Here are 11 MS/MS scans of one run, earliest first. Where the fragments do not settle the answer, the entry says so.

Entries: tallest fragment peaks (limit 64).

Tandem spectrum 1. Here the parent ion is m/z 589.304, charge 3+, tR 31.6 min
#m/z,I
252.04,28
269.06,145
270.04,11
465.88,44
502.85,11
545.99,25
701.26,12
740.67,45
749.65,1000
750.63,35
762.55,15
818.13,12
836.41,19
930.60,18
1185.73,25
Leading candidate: MHPSKPSAPAGISAESAK, good, 90%
Chemical formula: C75H124N22O25S
Matched intensity: 93%
Order not shown by the fragments: P3-K5, P6-A8, P9-A10, G11-K18
What each peak is:
269.06,b2
465.88,y10^2+
545.99,y17^3+
740.67,y16-H2O^2+
749.65,y16^2+
762.55,y8
836.41,b8
930.60,y10
1185.73,y13

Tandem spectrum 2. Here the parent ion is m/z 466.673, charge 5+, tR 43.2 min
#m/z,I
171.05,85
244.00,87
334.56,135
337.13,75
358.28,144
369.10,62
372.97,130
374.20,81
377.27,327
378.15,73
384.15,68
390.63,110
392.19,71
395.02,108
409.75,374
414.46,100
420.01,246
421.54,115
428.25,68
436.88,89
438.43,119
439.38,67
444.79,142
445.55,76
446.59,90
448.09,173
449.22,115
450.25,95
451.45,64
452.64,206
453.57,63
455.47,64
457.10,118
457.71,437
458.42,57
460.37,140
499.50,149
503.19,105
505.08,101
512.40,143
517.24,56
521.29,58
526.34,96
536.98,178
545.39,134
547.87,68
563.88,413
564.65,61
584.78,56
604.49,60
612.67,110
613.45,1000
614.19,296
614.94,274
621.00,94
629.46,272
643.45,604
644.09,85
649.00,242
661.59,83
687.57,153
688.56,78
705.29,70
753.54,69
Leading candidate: VAAKPTPAPAPAPAPAPAPIAPVEK, good, 90%
Chemical formula: C109H177N27O29
Matched intensity: 10%
Order not shown by the fragments: V1-A2, A3-A12, P13-A18, P19-K25
What each peak is:
171.05,b2
377.27,y7^2+
526.34,y5-NH3
536.98,b12^2+
629.46,y13^2+

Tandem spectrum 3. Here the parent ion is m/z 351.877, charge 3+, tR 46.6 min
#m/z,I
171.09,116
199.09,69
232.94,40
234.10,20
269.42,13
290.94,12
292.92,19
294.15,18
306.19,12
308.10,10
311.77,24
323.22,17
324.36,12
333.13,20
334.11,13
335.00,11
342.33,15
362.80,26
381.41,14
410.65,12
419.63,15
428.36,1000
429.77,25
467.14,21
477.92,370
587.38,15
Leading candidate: VVMHLDVLK, firm, 99%
Chemical formula: C48H84N12O12S
Matched intensity: 83%
Order not shown by the fragments: L5-K9
What each peak is:
171.09,a2
199.09,b2
362.80,y6^2+
428.36,y7^2+
467.14,b4
477.92,y8^2+

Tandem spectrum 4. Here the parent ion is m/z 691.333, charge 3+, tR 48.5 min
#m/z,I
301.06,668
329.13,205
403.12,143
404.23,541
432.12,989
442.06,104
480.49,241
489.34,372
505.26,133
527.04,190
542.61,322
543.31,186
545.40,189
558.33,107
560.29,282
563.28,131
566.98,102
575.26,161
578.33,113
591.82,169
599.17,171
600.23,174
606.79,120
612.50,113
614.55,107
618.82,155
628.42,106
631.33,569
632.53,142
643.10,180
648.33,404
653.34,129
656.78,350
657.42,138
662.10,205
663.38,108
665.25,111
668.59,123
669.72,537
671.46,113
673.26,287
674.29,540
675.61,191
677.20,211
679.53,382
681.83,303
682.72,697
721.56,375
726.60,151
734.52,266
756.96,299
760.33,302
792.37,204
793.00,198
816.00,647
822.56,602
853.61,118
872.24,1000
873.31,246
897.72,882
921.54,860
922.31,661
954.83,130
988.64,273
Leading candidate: YDYYNRLPNLEAAGQER, firm, 99%
Chemical formula: C91H134N26O30
Matched intensity: 34%
Order not shown by the fragments: N5-L7, P8-N9, Q15-R17
What each peak is:
432.12,y3
442.06,b3
489.34,y4
542.61,y10^2+
560.29,y5
600.23,b9^2+
631.33,y6
656.78,b10^2+
721.56,b11^2+
734.52,y13^2+
756.96,b12^2+
760.33,y7
792.37,b13^2+
816.00,y14^2+
897.72,y15^2+
954.83,y16^2+
988.64,b7

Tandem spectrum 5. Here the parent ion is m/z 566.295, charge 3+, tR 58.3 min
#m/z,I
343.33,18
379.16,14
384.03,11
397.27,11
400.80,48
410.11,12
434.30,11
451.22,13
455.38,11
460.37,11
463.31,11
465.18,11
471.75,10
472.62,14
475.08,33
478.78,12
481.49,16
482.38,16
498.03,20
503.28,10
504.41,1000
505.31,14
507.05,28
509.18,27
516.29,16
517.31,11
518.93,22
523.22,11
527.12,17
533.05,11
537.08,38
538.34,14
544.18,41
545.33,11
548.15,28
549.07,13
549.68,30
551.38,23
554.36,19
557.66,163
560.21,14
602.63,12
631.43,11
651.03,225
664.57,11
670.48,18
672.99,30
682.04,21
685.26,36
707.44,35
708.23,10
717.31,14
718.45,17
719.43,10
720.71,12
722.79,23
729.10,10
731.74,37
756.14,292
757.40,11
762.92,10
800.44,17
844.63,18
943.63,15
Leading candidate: DAPLPDFAEEIARPR, fair, 80% or something unlisted, speculative, 20%
What each peak is:
504.41,y13^3+
651.03,y11^2+
707.44,y12^2+
756.14,y13^2+

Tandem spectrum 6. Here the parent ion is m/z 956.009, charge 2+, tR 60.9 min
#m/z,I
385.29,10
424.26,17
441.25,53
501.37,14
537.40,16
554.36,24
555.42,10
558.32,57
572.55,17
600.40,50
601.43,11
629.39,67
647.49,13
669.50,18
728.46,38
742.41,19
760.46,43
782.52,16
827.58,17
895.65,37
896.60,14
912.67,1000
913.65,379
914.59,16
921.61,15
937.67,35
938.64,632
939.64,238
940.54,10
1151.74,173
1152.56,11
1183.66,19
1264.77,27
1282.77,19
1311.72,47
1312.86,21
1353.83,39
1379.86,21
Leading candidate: MATDLDLPVQVVAGPTQR, good, 90%
Chemical formula: C82H139N23O27S
Matched intensity: 35%
Order not shown by the fragments: M1-L5, D6-L7, P8-Q10, P15-R18
What each peak is:
501.37,y4
558.32,y5
728.46,y7
742.41,b7-H2O
760.46,b7
827.58,y8
937.67,y9-H2O
938.64,b9-H2O or y9-NH3
1151.74,y11
1152.56,y11 13C
1183.66,b11
1282.77,b12
1353.83,b13
1379.86,y13

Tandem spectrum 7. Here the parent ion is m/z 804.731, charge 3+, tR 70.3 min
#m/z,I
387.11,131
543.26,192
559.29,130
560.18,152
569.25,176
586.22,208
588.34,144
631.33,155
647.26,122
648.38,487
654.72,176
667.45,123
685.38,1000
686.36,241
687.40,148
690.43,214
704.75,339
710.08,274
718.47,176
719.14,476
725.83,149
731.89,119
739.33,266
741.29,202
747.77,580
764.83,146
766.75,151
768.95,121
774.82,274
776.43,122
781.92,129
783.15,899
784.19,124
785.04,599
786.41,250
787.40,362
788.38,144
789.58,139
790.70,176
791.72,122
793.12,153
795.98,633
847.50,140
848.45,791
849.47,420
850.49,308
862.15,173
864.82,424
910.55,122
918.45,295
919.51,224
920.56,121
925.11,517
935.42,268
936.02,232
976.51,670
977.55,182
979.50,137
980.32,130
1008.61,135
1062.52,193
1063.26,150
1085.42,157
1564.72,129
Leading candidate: AAATDIFDLGEFNAGAYPEAVAAK, good, 90%
Chemical formula: C109H162N26O36
Matched intensity: 49%
Order not shown by the fragments: A1-I6, D8-L9, G10-E11, F12-A14, E19-V21, A22-K24
What each peak is:
543.26,b6
588.34,y6
654.72,y13^2+
667.45,y7-H2O
685.38,y7
686.36,y7 13C
690.43,b7
719.14,b14^2+ or y14^2+
747.77,y15^2+ or b15^2+
783.15,b16^2+
787.40,b8-H2O
788.38,b8-H2O 13C
848.45,y8
849.47,y8 13C
862.15,y17^2+
864.82,b17^2+
918.45,b9
919.51,y9
920.56,y9 13C
935.42,y18^2+
976.51,y10
1062.52,b21^2+
1564.72,b16

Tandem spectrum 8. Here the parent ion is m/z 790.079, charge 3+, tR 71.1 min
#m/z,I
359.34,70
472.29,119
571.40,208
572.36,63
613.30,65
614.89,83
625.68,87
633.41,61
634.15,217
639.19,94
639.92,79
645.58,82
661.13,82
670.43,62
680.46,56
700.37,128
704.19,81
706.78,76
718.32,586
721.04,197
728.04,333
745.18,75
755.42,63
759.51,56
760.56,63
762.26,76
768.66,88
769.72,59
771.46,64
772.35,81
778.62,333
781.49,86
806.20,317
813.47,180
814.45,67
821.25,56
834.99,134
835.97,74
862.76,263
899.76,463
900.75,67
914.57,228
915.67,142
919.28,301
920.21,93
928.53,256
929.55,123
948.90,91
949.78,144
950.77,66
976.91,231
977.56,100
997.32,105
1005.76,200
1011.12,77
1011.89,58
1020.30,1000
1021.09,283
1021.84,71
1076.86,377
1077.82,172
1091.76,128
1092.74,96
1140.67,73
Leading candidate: SEISDLLRPEHYDLEVLSPR, firm, 99%
Chemical formula: C104H166N28O35
Matched intensity: 67%
Order not shown by the fragments: S1-E2, P9-E10, H11-Y12, S18-R20
What each peak is:
359.34,y3
472.29,y4
571.40,y5
572.36,y5 13C
614.89,y10^2+
700.37,y6
718.32,y18^3+
721.04,b12^2+
728.04,y12^2+
778.62,b13^2+
806.20,y13^2+
813.47,y7
814.45,y7 13C
834.99,b14^2+
862.76,y14^2+
899.76,b15^2+
914.57,b8
915.67,b8 13C
919.28,y15^2+
928.53,y8
929.55,y8 13C
948.90,b16^2+
976.91,y16^2+
1005.76,b17^2+
1011.12,y17-H2O^2+
1020.30,y17^2+
1076.86,y18^2+
1140.67,b10

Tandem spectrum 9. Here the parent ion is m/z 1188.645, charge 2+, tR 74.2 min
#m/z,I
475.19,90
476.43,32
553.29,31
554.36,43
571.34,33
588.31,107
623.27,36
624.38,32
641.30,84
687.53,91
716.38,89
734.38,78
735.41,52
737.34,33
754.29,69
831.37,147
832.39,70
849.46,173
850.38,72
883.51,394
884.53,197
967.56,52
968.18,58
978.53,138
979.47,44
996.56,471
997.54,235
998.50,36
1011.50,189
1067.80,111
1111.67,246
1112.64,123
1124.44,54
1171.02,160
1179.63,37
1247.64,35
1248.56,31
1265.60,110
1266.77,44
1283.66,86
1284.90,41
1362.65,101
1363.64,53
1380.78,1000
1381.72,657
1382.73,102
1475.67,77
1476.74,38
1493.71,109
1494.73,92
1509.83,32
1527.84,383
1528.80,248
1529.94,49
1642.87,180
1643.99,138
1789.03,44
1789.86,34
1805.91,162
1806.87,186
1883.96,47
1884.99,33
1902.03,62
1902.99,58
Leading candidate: ELLSKYDFPGDDIPVVIGSALK, firm, 99%
Chemical formula: C110H174N24O34
Matched intensity: 82%
Order not shown by the fragments: E1-L2, G10-D11, D12-I13, P14-V15, G18-K22
What each peak is:
475.19,y5
553.29,b5-H2O
554.36,b5-NH3
588.31,y6
687.53,y7
716.38,b6-H2O
734.38,b6
831.37,b7-H2O
849.46,b7
850.38,b7 13C
883.51,y9
884.53,y9 13C
967.56,y18^2+
978.53,b8-H2O
996.56,y10 or b8
1011.50,y19^2+
1067.80,y20^2+
1111.67,y11
1112.64,y11 13C
1179.63,parent-H2O^2+
1247.64,b11-H2O
1265.60,b11
1283.66,y13
1362.65,b12-H2O
1380.78,y14
1381.72,y14 13C
1475.67,b13-H2O
1493.71,b13
1494.73,b13 13C
1509.83,y15-H2O
1527.84,y15
1528.80,y15 13C
1642.87,y16
1643.99,y16 13C
1805.91,y17
1806.87,y17 13C
1883.96,b17-H2O
1902.03,b17
1902.99,b17 13C

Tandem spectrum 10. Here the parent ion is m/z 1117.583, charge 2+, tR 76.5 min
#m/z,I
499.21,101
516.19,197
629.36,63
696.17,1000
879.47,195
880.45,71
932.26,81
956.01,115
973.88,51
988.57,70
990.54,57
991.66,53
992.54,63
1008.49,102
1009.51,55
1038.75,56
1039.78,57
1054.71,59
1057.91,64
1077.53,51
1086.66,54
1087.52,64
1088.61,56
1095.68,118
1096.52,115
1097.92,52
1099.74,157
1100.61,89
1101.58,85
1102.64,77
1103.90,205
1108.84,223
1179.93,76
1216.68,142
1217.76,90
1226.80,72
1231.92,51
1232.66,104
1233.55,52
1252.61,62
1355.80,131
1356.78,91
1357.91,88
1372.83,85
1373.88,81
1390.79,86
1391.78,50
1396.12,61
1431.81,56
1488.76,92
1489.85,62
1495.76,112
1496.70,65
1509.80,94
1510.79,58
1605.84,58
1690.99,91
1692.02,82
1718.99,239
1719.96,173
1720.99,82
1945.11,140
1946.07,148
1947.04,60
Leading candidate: ASTLGWIDLLRESYIPEDR, good, 90%
Chemical formula: C100H156N26O32
Matched intensity: 55%
Order not shown by the fragments: A1-S2, T3-D8, L9-R11, S13-Y14, P16-E17, D18-R19
What each peak is:
499.21,y4-NH3
516.19,y4
629.36,y5
696.17,y11^2+
879.47,y7
880.45,y7 13C
990.54,y8-H2O
1008.49,y8
1009.51,y8 13C
1038.75,y17^2+
1108.84,parent-H2O^2+
1226.80,b11
1355.80,b12
1356.78,b12 13C
1372.83,y11-H2O
1373.88,y11-H2O 13C
1390.79,y11
1391.78,y11 13C
1488.76,y12-NH3
1489.85,y12-NH3 13C
1605.84,b14
1690.99,a15
1718.99,b15
1719.96,b15 13C
1945.11,b17
1946.07,b17 13C

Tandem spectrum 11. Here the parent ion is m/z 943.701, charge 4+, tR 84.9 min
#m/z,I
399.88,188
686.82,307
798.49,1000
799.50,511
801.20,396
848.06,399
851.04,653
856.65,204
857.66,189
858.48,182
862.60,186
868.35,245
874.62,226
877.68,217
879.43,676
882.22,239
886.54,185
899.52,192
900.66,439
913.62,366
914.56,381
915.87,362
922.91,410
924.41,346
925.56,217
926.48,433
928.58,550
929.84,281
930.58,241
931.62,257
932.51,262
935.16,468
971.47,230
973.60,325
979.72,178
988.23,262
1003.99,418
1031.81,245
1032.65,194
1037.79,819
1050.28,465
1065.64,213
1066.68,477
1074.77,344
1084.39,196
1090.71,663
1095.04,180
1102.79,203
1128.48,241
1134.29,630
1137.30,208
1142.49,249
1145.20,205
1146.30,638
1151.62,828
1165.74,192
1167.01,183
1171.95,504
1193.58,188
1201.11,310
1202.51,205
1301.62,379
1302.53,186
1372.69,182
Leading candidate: LFLMAGDQKVEHLNDDFVGGNVASDDADPEHLFR, good, 90%
Chemical formula: C165H247N45O55S
Matched intensity: 17%
Order not shown by the fragments: L1-H12, L13-D15, F17-G19, G20-V22, S24-A27, P29-R34
What each peak is:
399.88,y6^2+
798.49,y6
799.50,y6 13C
856.65,b15^2+
913.62,y7
973.60,y18^2+
1065.64,b19^2+
1202.51,y22^2+
1301.62,y11
1302.53,y11 13C
1372.69,y12

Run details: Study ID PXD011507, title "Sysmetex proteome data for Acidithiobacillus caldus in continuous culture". The sample material stems from Acidithiobacillus caldus. Recorded for this sample: strain: DSM 8584; genome: GCF_000175575.2; setting: axenic continuous culture, 38 °C; medium: Mackintosh basal salt medium with 5 mM potassium tetrathionate, pH 2.0. The peptides result from digestion with trypsin. Recorded with CID fragmentation (instrument: LTQ Orbitrap Elite). Expect fragment mass errors of up to 0.5 m/z.